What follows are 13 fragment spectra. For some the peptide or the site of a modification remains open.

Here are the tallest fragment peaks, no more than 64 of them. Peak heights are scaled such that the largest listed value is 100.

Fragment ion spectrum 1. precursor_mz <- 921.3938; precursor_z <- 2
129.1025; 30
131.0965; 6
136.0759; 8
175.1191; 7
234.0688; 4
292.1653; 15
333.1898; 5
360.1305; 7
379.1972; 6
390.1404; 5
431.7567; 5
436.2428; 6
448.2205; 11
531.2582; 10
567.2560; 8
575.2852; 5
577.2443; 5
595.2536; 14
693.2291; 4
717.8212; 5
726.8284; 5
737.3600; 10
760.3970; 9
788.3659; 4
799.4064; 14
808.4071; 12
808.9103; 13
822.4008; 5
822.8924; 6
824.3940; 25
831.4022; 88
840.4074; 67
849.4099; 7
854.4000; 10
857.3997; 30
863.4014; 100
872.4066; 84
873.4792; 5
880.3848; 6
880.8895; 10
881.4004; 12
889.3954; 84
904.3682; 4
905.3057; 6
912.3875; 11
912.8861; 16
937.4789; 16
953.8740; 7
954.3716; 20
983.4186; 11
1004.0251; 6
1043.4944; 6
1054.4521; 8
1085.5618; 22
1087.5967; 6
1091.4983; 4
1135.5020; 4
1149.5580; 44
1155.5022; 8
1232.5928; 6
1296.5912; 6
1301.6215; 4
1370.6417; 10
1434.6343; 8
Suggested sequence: KYSS(ph)M(ox)PDISGLSM(ox)SAR (90%); KYS(ph)SM(ox)PDISGLSM(ox)SAR (10%)
Mods: phosphorylation on S4, oxidation on M5 and oxidation on M13 | Precursor mass error: -0.3 ppm | Taxon: Arabidopsis thaliana | Observed mass: 1840.773 Da
Peak labels (best match): 136.0759 = imm. Y, 175.1191 = y1, 292.1653 = b2, 333.1898 = y3, 379.1972 = b3, 448.2205 = b4-H3PO4, 567.2560 = y5, 575.2852 = y11(2+), 595.2536 = b5-H3PO4, 693.2291 = b5, 726.8284 = y14-H3PO4(2+), 737.3600 = y7, 760.3970 = y8-CH4SO, 824.3940 = y8, 872.4066 = p-H3PO4(2+), 873.4792 = y9-CH4SO, 889.3954 = p-CH4SO(2+), 905.3057 = b7, 912.3875 = p-H2O(2+), 912.8861 = p-NH3(2+), 937.4789 = y9, 1085.5618 = y11-CH4SO, 1149.5580 = y11, 1232.5928 = y12-CH4SO, 1296.5912 = y12

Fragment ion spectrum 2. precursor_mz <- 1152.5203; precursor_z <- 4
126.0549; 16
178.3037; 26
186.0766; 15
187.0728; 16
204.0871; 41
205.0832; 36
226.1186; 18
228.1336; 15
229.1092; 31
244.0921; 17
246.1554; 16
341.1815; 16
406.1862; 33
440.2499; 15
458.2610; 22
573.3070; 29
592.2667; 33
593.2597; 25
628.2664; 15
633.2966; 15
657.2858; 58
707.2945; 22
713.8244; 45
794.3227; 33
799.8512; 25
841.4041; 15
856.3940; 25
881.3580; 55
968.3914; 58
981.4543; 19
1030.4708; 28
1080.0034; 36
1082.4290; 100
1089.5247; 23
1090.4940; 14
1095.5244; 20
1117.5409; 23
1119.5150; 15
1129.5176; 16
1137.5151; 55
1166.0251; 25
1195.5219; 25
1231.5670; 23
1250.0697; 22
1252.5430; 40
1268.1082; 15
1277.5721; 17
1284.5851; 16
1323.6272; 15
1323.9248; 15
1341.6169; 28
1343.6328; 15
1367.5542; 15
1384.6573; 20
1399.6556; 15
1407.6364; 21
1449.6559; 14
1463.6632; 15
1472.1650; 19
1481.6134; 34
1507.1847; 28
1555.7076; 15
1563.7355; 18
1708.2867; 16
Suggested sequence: RRSFDDS(ph)QLQIGDISNFVDGPASLNEALNDGLNSSSDWC(cam)AR (70%); RRS(ph)FDDSQLQIGDISNFVDGPASLNEALNDGLNSSSDWC(cam)AR (30%)
Taxon: Arabidopsis thaliana | Observed mass: 4606.052 Da
Peak labels (best match): 226.1186 = internal GPA, 228.1336 = internal LN, 244.0921 = internal NE, 246.1554 = y2, 406.1862 = y3, 592.2667 = y4, 593.2597 = b9(2+), 657.2858 = b10(2+), 707.2945 = y5, 713.8244 = b11(2+), 794.3227 = y6, 799.8512 = b13(2+), 856.3940 = b14(2+), 881.3580 = y7, 968.3914 = y8, 981.4543 = b26(3+), 1030.4708 = b17(2+), 1080.0034 = b18(2+), 1082.4290 = y9, 1090.4940 = y20(2+), 1137.5151 = b19(2+), 1166.0251 = b20(2+), 1195.5219 = y10, 1250.0697 = b22(2+), 1252.5430 = y11, 1284.5851 = b23-H2O(2+), 1341.6169 = b24-NH3(2+), 1367.5542 = y12, 1481.6134 = y13, 1507.1847 = b27(2+), 1563.7355 = b28(2+)

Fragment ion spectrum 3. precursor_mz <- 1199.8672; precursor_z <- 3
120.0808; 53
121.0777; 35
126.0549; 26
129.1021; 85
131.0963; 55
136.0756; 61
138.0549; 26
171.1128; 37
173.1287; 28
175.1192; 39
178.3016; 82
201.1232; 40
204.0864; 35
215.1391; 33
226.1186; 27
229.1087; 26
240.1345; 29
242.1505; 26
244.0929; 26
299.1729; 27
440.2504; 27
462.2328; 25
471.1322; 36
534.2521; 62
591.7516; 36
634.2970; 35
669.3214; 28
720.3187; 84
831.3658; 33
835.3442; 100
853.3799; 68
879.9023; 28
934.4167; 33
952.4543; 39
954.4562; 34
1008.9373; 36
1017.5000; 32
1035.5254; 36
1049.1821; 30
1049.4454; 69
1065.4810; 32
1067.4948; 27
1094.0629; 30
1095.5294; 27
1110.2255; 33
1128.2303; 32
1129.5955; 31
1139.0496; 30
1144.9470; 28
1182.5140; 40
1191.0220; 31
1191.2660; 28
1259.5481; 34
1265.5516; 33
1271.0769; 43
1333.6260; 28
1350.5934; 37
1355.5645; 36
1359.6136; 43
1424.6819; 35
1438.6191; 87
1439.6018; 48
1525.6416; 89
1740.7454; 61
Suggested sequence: no peptide assigned
Observed mass: 3596.580 Da

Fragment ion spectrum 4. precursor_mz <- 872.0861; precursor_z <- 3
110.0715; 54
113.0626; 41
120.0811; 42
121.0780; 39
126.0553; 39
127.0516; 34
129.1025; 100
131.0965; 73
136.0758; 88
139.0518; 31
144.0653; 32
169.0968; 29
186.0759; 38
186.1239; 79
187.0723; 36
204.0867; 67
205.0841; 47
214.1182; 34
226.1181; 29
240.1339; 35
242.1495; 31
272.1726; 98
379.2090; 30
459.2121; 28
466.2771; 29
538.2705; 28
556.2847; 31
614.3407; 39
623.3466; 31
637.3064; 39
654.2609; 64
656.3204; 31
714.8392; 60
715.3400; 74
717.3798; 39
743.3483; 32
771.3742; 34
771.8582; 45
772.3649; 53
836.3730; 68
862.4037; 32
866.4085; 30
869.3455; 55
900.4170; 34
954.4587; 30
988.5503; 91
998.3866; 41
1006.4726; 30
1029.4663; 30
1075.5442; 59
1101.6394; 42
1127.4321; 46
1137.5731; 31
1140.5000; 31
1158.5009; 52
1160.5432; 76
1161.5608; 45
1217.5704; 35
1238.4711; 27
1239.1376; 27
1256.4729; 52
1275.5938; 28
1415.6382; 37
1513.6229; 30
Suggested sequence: none found
Observed mass: 2613.236 Da

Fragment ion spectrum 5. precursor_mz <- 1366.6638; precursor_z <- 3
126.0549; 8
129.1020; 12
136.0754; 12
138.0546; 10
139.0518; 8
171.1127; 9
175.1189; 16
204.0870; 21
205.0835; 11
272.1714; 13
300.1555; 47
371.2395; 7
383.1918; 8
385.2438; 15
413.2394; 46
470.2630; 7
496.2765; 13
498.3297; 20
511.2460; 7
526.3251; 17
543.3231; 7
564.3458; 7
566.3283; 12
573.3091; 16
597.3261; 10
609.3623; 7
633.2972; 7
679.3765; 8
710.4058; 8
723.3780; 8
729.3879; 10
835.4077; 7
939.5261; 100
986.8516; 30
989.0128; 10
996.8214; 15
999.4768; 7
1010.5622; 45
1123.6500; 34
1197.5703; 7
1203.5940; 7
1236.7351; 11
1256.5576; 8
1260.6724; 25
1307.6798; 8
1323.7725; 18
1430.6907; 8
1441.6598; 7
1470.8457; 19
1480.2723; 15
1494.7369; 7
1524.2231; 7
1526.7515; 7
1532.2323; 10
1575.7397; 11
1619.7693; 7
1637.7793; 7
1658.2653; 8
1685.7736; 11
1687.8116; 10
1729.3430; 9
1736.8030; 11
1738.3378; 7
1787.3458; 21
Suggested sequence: unknown
Observed mass: 4096.970 Da

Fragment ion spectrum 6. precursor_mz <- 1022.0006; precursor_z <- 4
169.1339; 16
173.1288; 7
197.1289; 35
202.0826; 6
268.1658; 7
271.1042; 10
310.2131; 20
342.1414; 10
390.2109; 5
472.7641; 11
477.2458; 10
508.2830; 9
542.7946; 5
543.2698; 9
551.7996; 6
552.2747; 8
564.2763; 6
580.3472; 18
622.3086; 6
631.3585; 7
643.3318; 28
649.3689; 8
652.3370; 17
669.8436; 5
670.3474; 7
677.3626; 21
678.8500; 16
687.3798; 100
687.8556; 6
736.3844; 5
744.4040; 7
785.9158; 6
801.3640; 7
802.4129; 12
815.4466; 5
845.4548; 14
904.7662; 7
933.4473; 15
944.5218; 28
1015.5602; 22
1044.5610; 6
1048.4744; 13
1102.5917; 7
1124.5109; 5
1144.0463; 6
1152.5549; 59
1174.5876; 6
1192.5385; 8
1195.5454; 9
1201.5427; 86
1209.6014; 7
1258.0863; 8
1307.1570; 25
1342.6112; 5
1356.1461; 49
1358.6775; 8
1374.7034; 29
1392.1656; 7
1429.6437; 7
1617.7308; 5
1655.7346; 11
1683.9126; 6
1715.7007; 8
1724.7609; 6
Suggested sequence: SIPHELPAVASNSAPVIPGPLSKS(ph)PESFFDMDPSLQSR (85%); SIPHELPAVASNSAPVIPGPLS(ph)KSPESFFDMDPSLQSR (10%)
Mods: phosphorylation on S24 | Precursor mass error: +2.0 ppm | Taxon: Arabidopsis thaliana | Observed mass: 4083.973 Da
Peak labels (best match): 169.1339 = internal PV-CO, 173.1288 = a2, 197.1289 = internal PV, 202.0826 = internal SN, 268.1658 = internal PAV, 310.2131 = internal PVI, 390.2109 = y3, 472.7641 = b9(2+), 477.2458 = internal IPHE, 508.2830 = b10(2+), 542.7946 = b11-H2O(2+), 551.7996 = b11(2+), 564.2763 = b5, 580.3472 = internal PGPLSK, 643.3318 = b13-H2O(2+), 649.3689 = a6, 652.3370 = b13(2+), 670.3474 = y6-NH3, 677.3626 = b6, 678.8500 = b14-H2O(2+), 687.3798 = y6, 687.8556 = b14(2+), 736.3844 = b15(2+), 785.9158 = b16(2+), 801.3640 = y21(3+), 802.4129 = y7, 845.4548 = b8, 933.4473 = y8, 944.5218 = b9, 1015.5602 = b10, 1048.4744 = y9, 1102.5917 = b11, 1124.5109 = y19(2+), 1152.5549 = y21-H3PO4(2+), 1192.5385 = y21-H2O(2+), 1195.5454 = y10, 1201.5427 = y21(2+), 1258.0863 = y22(2+), 1307.1570 = y24-H3PO4(2+), 1342.6112 = y11, 1356.1461 = y24(2+), 1374.7034 = b14, 1429.6437 = y12, 1655.7346 = y14, 1683.9126 = b17, 1724.7609 = y15-H3PO4

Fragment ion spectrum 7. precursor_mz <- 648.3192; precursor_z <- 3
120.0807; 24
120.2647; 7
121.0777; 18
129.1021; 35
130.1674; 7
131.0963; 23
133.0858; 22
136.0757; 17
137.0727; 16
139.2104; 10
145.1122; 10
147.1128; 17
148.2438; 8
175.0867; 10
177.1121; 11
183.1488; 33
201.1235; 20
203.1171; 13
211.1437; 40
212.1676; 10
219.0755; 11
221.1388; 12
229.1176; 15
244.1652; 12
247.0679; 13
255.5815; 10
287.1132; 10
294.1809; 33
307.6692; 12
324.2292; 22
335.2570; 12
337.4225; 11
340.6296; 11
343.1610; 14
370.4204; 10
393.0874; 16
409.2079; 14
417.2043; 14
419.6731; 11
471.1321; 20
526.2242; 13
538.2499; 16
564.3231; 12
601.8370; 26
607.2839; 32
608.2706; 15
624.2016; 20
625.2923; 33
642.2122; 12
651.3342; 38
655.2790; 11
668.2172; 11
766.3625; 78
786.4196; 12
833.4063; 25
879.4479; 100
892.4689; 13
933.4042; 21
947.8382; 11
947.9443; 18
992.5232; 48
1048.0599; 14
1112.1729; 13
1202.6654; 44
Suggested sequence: SS(ph)SVNSVPLILDIEDFK (30%); SSS(ph)VNSVPLILDIEDFK (30%); S(ph)SSVNSVPLILDIEDFK (30%)
Observed mass: 1941.936 Da
Peak labels (best match): 120.0807 = imm. F, 129.1021 = y1-H2O, 147.1128 = y1, 294.1809 = y2, 324.2292 = internal PLI, 343.1610 = b4-H3PO4, 409.2079 = y3, 538.2499 = y4, 601.8370 = y10(2+), 624.2016 = b6-H2O, 642.2122 = b6, 651.3342 = y5, 766.3625 = y6, 879.4479 = y7, 933.4042 = b9-H2O, 992.5232 = y8, 1202.6654 = y10

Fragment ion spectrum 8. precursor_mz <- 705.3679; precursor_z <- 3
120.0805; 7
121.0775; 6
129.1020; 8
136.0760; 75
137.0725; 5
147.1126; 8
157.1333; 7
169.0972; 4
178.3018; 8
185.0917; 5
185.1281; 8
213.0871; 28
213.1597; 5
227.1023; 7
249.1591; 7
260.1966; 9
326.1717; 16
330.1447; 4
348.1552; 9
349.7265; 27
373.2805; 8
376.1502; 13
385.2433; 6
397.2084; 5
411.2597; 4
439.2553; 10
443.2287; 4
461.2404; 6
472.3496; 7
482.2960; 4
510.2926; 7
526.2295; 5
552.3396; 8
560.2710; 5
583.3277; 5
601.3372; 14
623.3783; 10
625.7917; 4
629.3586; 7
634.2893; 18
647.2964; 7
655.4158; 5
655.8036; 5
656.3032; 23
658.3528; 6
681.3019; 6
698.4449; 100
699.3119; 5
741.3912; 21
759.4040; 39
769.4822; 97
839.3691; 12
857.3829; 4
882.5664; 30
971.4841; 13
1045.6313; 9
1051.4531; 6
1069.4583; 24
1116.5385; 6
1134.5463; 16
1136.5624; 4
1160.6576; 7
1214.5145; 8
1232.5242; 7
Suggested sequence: LAFS(ph)TVGTPDYIAPEVLLK (85%); LAFST(ph)VGTPDYIAPEVLLK (15%)
Mods: phosphorylation on S4 | Precursor mass error: +3.3 ppm | Observed mass: 2113.082 Da
Peak labels (best match): 120.0805 = imm. F, 129.1020 = y1-H2O, 136.0760 = imm. Y, 147.1126 = y1, 157.1333 = a2, 169.0972 = internal AP, 185.0917 = internal PD-CO, 185.1281 = b2, 213.0871 = internal PD, 213.1597 = internal VL, 227.1023 = internal PE, 260.1966 = y2, 326.1717 = internal PEV, 349.7265 = y6(2+), 373.2805 = y3, 376.1502 = internal PDY, 385.2433 = y7(2+), 397.2084 = internal APEV, 439.2553 = internal PEVL, 472.3496 = y4, 552.3396 = internal PEVLL, 560.2710 = internal PDYIA, 601.3372 = b6-H3PO4, 629.3586 = y11(2+), 658.3528 = b7-H3PO4, 681.3019 = b6-H2O, 698.4449 = y6, 699.3119 = b6, 759.4040 = b8-H3PO4, 769.4822 = y7, 839.3691 = b8-H2O, 857.3829 = b8, 882.5664 = y8, 971.4841 = b10-H3PO4, 1045.6313 = y9, 1051.4531 = b10-H2O, 1069.4583 = b10, 1134.5463 = b11-H3PO4, 1160.6576 = y10, 1214.5145 = b11-H2O, 1232.5242 = b11

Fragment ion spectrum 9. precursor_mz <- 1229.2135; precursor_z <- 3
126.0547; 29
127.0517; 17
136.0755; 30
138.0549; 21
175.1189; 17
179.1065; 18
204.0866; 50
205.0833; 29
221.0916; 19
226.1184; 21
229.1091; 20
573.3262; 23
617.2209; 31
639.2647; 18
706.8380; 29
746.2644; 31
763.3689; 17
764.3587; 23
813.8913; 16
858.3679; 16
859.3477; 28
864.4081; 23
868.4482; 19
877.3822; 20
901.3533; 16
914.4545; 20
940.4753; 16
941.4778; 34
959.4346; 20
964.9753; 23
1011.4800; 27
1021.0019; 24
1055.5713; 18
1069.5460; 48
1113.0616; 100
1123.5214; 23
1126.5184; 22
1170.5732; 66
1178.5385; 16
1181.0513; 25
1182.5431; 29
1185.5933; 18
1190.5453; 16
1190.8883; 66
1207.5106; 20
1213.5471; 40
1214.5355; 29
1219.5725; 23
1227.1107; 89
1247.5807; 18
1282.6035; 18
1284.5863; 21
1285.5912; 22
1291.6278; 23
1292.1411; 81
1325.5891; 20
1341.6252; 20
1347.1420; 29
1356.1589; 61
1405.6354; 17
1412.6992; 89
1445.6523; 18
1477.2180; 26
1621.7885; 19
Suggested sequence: GYTS(ph)DEELEELDSPLTSIVDKASDFTGSATSNAR (65%); GYT(ph)SDEELEELDSPLTSIVDKASDFTGSATSNAR (30%)
Observed mass: 3684.619 Da
Peak labels (best match): 136.0755 = imm. Y, 175.1189 = y1, 221.0916 = b2, 706.8380 = y14(2+), 763.3689 = y8, 764.3587 = y15(2+), 813.8913 = y16(2+), 864.4081 = y9, 1011.4800 = y10, 1021.0019 = y20(2+), 1069.5460 = y21(2+), 1113.0616 = y22(2+), 1126.5184 = y11, 1170.5732 = y23(2+), 1213.5471 = y12, 1214.5355 = y12 isotope, 1227.1107 = y24(2+), 1282.6035 = y25-H2O(2+), 1284.5863 = y13, 1285.5912 = y13 isotope, 1291.6278 = y25(2+), 1347.1420 = y26-H2O(2+), 1356.1589 = y26(2+), 1412.6992 = y14, 1477.2180 = y28(2+)

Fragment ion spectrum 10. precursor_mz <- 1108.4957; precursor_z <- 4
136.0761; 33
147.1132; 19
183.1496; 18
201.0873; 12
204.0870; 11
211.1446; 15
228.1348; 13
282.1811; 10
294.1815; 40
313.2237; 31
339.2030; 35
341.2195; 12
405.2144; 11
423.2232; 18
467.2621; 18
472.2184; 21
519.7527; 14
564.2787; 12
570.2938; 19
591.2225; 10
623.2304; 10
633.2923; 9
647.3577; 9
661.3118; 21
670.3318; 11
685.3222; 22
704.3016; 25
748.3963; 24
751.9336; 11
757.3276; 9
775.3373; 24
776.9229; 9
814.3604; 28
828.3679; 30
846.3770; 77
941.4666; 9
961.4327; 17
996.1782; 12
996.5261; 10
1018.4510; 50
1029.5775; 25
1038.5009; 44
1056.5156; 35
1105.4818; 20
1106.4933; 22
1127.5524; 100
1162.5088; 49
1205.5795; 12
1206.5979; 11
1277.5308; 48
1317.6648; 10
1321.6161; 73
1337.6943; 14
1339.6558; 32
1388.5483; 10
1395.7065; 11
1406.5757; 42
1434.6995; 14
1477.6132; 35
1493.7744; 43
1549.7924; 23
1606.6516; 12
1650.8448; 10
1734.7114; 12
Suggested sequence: TPS(ph)PQLAAPLAPIQQSNSSTYVSDYGAEAEDGSGFEDFEFK (75%); T(ph)PSPQLAAPLAPIQQSNSSTYVSDYGAEAEDGSGFEDFEFK (20%)
Observed mass: 4429.954 Da
Peak labels (best match): 136.0761 = imm. Y, 147.1132 = y1, 183.1496 = internal PL-CO, 201.0873 = internal AE, 211.1446 = internal PL, 282.1811 = internal APL, 294.1815 = y2, 339.2030 = internal PQL, 405.2144 = y3-H2O, 423.2232 = y3, 467.2621 = internal PIQQ, 472.2184 = y7-H2O(2+), 570.2938 = y4, 591.2225 = b5, 685.3222 = y5, 704.3016 = b6, 748.3963 = b8-H3PO4, 757.3276 = b7-H2O, 775.3373 = b7, 814.3604 = y6, 828.3679 = b8-H2O, 846.3770 = b8, 961.4327 = y7, 1018.4510 = y8, 1029.5775 = b11-H3PO4, 1038.5009 = b10-H2O, 1056.5156 = b10, 1105.4818 = y9, 1106.4933 = y9 isotope, 1127.5524 = b11, 1162.5088 = y10, 1206.5979 = b12-H2O, 1277.5308 = y11, 1337.6943 = b13, 1388.5483 = y12-H2O, 1406.5757 = y12, 1477.6132 = y13, 1606.6516 = y14, 1734.7114 = y16

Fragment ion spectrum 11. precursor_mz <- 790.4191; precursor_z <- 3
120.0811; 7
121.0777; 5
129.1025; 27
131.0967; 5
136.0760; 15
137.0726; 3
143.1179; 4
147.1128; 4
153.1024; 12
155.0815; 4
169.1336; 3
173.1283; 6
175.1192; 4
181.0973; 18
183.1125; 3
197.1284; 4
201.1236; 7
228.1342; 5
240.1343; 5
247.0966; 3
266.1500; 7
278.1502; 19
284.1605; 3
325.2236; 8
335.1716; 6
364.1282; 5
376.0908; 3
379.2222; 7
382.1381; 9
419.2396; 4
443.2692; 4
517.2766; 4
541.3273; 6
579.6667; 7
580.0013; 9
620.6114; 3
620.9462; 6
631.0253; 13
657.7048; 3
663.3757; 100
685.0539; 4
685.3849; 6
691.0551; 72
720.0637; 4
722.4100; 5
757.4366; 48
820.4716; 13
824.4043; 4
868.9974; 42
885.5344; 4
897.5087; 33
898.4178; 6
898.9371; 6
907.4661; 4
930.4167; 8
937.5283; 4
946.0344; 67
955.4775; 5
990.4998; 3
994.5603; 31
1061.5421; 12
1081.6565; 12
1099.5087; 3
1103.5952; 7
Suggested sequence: LST(ph)PPGPPVFNTPVKPAAVPFR (85%); LS(ph)TPPGPPVFNTPVKPAAVPFR (15%)
Mods: phosphorylation on T3 | Precursor mass error: +0.4 ppm | Taxon: Arabidopsis thaliana | Observed mass: 2368.235 Da
Peak labels (best match): 120.0811 = imm. F, 155.0815 = internal PG, 169.1336 = internal PV-CO, 173.1283 = a2, 175.1192 = y1, 183.1125 = b2-H2O, 197.1284 = internal PV, 201.1236 = b2, 240.1343 = internal PAA, 284.1605 = b3-H3PO4, 325.2236 = internal PVK, 364.1282 = b3-H2O, 379.2222 = y7(2+), 382.1381 = b3, 419.2396 = y3, 443.2692 = y8(2+), 541.3273 = y10(2+), 663.3757 = y19(3+), 722.4100 = y13(2+), 757.4366 = y7, 820.4716 = y15(2+), 868.9974 = y16(2+), 885.5344 = y8, 897.5087 = y17(2+), 937.5283 = y18-NH3(2+), 946.0344 = y18(2+), 994.5603 = y19(2+), 1081.6565 = y10

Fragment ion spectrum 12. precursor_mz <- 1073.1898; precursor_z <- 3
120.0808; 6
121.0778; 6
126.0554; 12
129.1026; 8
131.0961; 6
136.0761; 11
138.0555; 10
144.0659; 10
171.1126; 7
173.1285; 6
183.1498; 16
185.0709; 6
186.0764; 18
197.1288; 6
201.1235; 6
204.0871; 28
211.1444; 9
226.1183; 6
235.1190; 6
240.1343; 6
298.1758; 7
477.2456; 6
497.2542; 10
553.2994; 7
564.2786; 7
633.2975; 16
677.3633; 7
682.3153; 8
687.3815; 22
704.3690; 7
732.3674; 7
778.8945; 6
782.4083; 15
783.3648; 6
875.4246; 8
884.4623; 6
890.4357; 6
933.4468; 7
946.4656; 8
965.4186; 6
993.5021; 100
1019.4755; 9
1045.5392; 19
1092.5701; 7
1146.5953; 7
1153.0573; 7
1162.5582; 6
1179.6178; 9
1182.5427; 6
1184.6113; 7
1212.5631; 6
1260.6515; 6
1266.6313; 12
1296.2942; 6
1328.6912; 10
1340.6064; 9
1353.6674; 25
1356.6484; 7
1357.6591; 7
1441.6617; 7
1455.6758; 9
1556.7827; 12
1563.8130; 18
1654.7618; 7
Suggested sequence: no confident match
Observed mass: 3216.548 Da

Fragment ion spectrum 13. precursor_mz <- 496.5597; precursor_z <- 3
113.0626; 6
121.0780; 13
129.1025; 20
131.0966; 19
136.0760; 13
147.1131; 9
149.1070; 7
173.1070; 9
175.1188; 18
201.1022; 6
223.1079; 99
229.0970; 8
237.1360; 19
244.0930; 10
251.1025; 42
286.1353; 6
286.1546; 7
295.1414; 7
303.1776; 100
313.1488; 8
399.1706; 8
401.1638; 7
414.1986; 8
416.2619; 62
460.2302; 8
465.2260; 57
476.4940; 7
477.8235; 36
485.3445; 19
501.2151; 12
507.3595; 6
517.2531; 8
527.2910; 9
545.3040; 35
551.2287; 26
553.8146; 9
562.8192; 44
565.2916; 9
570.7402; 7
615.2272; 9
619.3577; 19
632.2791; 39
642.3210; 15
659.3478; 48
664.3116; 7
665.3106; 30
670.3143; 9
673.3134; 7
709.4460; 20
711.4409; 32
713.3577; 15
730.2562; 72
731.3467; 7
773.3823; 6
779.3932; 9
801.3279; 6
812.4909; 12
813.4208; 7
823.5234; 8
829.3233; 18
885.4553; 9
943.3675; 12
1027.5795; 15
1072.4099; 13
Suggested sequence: S(ph)RSFGDVNEIGAR (55%); SRS(ph)FGDVNEIGAR (45%)
Taxon: Arabidopsis thaliana | Observed mass: 1486.657 Da
Peak labels (best match): 175.1188 = y1, 286.1546 = y3-NH3, 303.1776 = y3, 414.1986 = internal NEIG, 416.2619 = y4, 460.2302 = b4-H3PO4, 517.2531 = b5-H3PO4, 527.2910 = y5-H2O, 545.3040 = y5, 615.2272 = b5, 632.2791 = b6-H3PO4, 642.3210 = y6-NH3, 659.3478 = y6, 730.2562 = b6, 731.3467 = b7-H3PO4, 801.3279 = a7, 829.3233 = b7, 943.3675 = b8, 1072.4099 = b9

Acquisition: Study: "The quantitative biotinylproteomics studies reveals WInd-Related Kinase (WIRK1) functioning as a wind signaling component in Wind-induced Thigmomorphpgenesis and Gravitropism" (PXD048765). The material is from Arabidopsis thaliana. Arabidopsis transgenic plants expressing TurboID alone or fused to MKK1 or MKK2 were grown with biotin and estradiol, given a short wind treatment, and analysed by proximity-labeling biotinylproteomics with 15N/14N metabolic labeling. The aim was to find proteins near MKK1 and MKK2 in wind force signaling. MS instrument: Orbitrap Fusion Lumos.